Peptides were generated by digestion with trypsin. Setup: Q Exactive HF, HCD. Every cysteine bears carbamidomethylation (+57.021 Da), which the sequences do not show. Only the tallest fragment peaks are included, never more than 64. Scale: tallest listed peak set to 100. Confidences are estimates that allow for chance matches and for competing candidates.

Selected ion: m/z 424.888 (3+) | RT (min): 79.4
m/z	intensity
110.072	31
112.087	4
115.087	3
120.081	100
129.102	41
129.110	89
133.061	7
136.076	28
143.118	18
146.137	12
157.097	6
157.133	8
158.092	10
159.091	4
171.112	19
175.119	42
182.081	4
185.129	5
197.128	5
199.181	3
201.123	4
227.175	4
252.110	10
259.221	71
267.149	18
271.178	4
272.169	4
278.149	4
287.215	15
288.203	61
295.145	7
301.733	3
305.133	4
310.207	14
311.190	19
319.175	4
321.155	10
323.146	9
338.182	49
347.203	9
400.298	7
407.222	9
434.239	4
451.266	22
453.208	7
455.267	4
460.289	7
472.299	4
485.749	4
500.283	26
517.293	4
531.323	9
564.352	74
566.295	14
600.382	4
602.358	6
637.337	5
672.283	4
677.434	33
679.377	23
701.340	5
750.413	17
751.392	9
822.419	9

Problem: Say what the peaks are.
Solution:
- 175.119: y1
- 288.203: y2
- 500.283: y4
- 637.337: y5
- 319.175: y5++
- 751.392: y6
- 822.419: y7
- 157.097: b2
- 158.092: y1-NH3
- 271.178: y2-NH3
- 129.102: a2
- 323.146: int ANH
- 110.072: H immonium
- 112.087: R-NH3 immonium
- 120.081: F immonium

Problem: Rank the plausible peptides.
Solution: GVFFANHPDLR
How sure: firm, 99%

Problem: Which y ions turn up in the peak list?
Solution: y1, y2, y4, y5, y6 and y7.